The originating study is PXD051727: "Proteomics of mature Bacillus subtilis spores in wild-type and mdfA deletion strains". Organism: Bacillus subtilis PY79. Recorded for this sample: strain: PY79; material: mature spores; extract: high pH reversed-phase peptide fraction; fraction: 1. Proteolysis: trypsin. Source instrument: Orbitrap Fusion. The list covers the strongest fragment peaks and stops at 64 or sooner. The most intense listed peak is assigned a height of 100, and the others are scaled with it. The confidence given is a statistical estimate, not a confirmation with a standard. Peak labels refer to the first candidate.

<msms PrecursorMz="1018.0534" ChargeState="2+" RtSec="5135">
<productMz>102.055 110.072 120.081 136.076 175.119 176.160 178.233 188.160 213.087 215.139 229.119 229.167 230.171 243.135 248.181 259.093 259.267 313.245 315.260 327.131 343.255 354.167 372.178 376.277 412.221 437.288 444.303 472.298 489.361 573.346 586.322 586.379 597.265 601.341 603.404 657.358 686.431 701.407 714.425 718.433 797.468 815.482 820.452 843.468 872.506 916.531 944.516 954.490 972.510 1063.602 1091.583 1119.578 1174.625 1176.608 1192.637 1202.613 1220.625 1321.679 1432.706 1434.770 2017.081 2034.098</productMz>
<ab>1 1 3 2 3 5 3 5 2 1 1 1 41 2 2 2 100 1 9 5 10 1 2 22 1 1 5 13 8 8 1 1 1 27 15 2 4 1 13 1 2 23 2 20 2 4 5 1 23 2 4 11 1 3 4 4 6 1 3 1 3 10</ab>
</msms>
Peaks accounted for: {"376.277": "y1 +K(+229.16)", "489.361": "y2 +I", "603.404": "y3 +N", "718.433": "y4 +D", "815.482": "y5 +P", "916.531": "y6 +T", "1063.602": "y7 +F", "1192.637": "y8 +E", "1321.679": "y9 +E", "1434.770": "y10 +L", "343.255": "b1 +(+229.16)-L", "472.298": "b2 +E", "601.341": "b3 +E", "714.425": "b4 +L", "843.468": "b5 +E", "972.510": "b6 +E", "1119.578": "b7 +F", "1220.625": "b8 +T", "1432.706": "b10 +PD", "586.379": "y3-NH3", "701.407": "y4-NH3", "797.468": "y5-H2O", "1174.625": "y8-H2O", "1202.613": "b8-H2O", "315.260": "a1", "444.303": "a2", "573.346": "a3", "686.431": "a4", "944.516": "a6", "1091.583": "a7", "213.087": "PD internal", "215.139": "EL-CO internal", "243.135": "EL internal", "259.093": "EE internal", "327.131": "PDN internal", "354.167": "EEL-H2O internal", "372.178": "EEL internal", "102.055": "imm. E", "120.081": "imm. F", "230.171": "cleaved tag"}
Plausible peptides:
  (+229.16)-LEELEEFTPDNIK(+229.16) (high)
PTMs: a TMT 6/10/11-plex tag on the N-terminus and a TMT 6/10/11-plex tag on K13
Elemental formula: C86[13C]8H149N17[15N]2O30
Calculated mass: 2034.0927 Da
Error: -0.2 ppm
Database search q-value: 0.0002
Organism: Bacillus subtilis